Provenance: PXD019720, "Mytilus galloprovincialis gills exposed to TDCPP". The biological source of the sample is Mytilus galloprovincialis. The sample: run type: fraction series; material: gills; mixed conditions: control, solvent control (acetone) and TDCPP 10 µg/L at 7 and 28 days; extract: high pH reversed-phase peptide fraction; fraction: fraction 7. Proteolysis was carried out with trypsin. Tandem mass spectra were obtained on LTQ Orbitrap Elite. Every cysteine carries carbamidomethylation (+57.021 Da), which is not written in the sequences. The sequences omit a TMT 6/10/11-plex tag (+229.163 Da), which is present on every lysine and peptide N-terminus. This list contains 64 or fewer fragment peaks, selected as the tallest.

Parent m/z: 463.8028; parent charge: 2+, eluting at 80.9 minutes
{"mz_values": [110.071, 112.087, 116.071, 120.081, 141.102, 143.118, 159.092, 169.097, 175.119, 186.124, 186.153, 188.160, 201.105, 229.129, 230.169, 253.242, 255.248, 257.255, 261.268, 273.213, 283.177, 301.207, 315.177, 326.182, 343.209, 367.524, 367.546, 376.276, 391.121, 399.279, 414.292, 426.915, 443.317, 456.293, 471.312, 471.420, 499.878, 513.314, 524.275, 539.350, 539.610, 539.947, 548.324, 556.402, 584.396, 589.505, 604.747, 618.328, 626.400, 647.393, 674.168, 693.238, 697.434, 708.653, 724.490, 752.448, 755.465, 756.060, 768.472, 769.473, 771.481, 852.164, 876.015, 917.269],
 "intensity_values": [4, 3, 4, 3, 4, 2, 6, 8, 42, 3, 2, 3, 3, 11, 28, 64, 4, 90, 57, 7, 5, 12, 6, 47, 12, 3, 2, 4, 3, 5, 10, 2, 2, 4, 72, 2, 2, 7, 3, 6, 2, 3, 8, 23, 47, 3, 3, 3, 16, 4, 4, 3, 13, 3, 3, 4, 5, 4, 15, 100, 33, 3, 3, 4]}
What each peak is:
175.119,y1 +R
343.209,y3 +PA
456.293,y4 +L
513.314,y5 +G
626.400,y6 +I
301.207,b1 +A
414.292,b2 +I
471.312,b3 +G
584.396,b4 +L
229.129,y2-17
326.182,y3-17
273.213,a1
443.317,a3
556.402,a4
112.087,imm(R-17)
230.169,intact tag
Best match: AIGLPAR, low; ALGIPAR, low
Mass alone cannot separate the I and L versions.
Measured neutral mass: 925.591 Da